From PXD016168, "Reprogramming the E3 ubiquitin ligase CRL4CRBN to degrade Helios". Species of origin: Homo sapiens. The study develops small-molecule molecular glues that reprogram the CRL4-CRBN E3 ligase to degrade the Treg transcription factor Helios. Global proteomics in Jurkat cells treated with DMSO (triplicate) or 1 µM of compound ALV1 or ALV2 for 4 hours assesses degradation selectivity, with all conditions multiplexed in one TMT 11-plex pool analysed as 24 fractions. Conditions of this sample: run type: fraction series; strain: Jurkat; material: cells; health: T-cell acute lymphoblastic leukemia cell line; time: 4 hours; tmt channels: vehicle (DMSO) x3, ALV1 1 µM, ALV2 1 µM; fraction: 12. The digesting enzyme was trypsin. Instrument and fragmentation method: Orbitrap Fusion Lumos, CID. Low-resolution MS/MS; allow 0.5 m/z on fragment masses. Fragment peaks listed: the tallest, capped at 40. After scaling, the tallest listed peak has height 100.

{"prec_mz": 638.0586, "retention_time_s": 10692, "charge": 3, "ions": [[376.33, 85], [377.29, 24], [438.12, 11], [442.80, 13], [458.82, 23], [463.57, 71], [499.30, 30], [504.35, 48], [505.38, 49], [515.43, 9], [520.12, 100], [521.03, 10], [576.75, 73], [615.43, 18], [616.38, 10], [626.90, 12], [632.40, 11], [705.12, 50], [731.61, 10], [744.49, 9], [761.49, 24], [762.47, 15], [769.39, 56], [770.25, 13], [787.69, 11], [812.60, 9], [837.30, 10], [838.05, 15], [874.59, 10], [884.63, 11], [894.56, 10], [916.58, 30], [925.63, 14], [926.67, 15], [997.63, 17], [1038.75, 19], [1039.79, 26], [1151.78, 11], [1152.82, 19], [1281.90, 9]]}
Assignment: (+229.16)-NLQLNLLLEQQK(+229.16) [0.99]
Calculated monoisotopic mass: 1911.1559 Da; Error: -1.0 ppm; Matched intensity: 64%; Backbone bonds with an ion: 7 of 11; Protein match: A-kinase anchor protein 9 (AKAP9, Q99996); Protein's organism: Homo sapiens; Order taken from the database: N1-N5
Fragment annotation:
376.33: y1
377.29: y1 13C
463.57: b6^2+
504.35: y2
520.12: b7^2+
576.75: b8^2+
615.43: y3-NH3
632.40: y3
705.12: b10^2+
744.49: y4-NH3
761.49: y4
762.47: y4 13C
769.39: b11^2+
812.60: b5
874.59: y5
925.63: b6
1038.75: b7
1151.78: b8